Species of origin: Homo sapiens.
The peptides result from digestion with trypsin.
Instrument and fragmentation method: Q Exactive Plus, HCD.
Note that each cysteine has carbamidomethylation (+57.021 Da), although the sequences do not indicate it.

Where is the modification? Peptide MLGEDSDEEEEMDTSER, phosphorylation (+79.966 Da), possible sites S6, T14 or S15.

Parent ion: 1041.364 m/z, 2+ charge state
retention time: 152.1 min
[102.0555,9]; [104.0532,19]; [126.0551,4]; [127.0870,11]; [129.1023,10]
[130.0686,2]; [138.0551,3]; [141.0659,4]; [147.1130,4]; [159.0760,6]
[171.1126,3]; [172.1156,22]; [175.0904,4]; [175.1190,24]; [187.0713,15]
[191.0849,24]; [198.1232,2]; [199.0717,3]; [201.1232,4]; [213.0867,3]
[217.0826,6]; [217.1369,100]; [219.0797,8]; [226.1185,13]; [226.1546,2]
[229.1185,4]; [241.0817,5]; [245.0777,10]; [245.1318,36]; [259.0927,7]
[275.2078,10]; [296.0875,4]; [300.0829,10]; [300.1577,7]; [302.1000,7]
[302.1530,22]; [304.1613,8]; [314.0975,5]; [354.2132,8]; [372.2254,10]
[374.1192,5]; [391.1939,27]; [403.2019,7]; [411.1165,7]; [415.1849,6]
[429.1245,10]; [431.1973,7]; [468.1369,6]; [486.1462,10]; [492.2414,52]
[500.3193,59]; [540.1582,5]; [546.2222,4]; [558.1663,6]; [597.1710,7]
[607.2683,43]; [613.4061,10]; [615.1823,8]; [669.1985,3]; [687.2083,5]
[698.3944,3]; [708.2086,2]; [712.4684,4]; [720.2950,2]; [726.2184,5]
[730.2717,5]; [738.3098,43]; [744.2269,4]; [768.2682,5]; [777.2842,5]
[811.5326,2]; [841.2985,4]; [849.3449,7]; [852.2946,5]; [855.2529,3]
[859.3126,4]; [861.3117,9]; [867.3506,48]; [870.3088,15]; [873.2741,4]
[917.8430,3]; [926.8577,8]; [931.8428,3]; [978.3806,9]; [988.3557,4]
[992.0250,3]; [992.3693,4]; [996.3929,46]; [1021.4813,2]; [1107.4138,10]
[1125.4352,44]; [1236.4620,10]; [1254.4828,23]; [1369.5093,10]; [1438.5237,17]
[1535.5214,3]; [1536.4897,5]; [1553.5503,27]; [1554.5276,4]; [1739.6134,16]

There is a fit between y4 at 492.2414, y7 at 867.3506 and y8 at 996.3929 and S6, and none between y4 at 492.2414, y7 at 867.3506 and y8 at 996.3929 and T14. It is S6, and not S15, that fits y4 at 492.2414, y7 at 867.3506 and y8 at 996.3929. Localized to S6: MLGEDS[Phospho]DEEEEMDTSER.

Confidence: 0.99
Peaks accounted for: y1 (175.1190) | y2 (304.1613) | y3 (391.1939) | y4 (492.2414) | y5 (607.2683) | y6 (738.3098) | y7 (867.3506) | y8 (996.3929) | y9 (1125.4352) | y10 (1254.4828) | y11 (1369.5093) | b2 (245.1318) | b3 (302.1530) | b4 (431.1973) | b5 (546.2222) | y6-H2O (720.2950) | y7-H2O (849.3449) | y8-H2O (978.3806) | y10-H2O (1236.4620) | y12-H3PO4 (1438.5237) | y13-H3PO4 (1553.5503) | y13-H3PO4²⁺ (777.2842) | y15-H3PO4 (1739.6134) | y15-H3PO4²⁺ (870.3088) | y16-H3PO4²⁺ (926.8577) | b7-H3PO4 (730.2717) | b8-H3PO4 (859.3126) | b9-H3PO4 (988.3557) | a2 (217.1369) | a4 (403.2019) | parent-H3PO4²⁺ (992.3693) | internal-GE-CO (159.0760) | internal-LG (171.1126) | internal-GE (187.0713) | internal-DT-H2O (199.0717) | internal-DT (217.0826) | internal-EE-H2O (241.0817) | internal-ED (245.0777) | internal-EE (259.0927) | internal-LGE (300.1577) | internal-GED (302.1000) | internal-DEE (374.1192) | internal-LGED (415.1849) | imm(E) (102.0555) | imm(M) (104.0532)